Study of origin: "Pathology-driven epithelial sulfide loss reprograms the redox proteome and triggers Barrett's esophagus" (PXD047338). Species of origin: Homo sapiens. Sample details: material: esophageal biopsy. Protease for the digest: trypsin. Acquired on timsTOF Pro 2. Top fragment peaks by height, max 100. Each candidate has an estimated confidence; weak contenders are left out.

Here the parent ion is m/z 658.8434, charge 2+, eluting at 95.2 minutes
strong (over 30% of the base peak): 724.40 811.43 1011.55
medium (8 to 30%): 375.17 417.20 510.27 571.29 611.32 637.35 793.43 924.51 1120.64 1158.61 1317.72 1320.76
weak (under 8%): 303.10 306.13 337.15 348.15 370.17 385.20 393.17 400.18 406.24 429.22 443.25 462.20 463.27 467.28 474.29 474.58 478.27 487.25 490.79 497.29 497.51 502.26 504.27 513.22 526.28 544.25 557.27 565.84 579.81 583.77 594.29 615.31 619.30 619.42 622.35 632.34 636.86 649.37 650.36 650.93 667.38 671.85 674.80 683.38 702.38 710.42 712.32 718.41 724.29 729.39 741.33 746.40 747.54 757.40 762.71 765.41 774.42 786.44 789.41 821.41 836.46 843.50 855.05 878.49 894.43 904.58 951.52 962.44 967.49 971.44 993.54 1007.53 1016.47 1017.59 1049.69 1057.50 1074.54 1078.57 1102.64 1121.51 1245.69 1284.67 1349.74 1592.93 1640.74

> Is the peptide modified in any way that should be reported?
No, nothing to report.

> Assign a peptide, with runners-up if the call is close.
ASFSLSLTFTSR
P(correct): 99%
Runners-up: n/a

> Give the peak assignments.
510.27 is y4; 611.32 is y5; 724.40 is y6; 811.43 is y7; 924.51 is y8; 1011.55 is y9; 1158.61 is y10; 579.81 is y10 2+; 393.17 is b4; 594.29 is y5-NH3; 793.43 is y7-H2O; 993.54 is y9-H2O; 571.29 is y10-NH3 2+; 375.17 is b4-H2O; 789.41 is b8-H2O